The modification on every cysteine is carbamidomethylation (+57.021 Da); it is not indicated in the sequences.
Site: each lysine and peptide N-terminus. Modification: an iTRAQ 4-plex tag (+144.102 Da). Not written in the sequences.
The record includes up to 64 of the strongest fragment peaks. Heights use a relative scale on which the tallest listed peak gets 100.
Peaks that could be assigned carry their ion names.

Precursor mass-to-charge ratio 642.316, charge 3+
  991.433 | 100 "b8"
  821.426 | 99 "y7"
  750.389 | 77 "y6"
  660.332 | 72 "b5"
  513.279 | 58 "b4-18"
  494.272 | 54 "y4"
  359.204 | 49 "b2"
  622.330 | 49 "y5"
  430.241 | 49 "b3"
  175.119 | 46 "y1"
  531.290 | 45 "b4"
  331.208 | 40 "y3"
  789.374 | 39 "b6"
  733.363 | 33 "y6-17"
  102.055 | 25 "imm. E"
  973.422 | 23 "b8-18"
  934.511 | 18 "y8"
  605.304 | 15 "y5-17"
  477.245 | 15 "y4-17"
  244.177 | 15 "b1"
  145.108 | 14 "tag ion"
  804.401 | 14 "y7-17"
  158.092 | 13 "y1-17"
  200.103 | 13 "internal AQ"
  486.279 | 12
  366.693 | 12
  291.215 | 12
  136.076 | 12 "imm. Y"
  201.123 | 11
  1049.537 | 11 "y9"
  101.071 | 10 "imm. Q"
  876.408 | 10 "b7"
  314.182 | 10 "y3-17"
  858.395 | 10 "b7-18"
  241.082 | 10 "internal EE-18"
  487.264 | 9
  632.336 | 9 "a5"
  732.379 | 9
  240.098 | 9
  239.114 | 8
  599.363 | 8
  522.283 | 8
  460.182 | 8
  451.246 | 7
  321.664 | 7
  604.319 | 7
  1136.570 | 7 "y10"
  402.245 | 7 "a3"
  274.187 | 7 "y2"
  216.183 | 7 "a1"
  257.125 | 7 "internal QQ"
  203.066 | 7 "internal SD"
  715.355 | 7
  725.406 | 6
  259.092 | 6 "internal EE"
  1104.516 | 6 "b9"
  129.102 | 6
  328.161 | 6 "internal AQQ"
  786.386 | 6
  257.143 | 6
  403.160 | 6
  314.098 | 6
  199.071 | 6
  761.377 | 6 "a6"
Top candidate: VDATEESDLAQQYGVR, probability 0.99
Intensity explained: 86%
Bonds covered: 15 of 15
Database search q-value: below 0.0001

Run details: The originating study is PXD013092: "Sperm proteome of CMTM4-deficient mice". The sample is from Mus musculus. The sample: material: sperm; itraq mix: Cmtm4 knockout and wild type. Proteins were proteolysed with trypsin. Acquisition instrument: Q Exactive.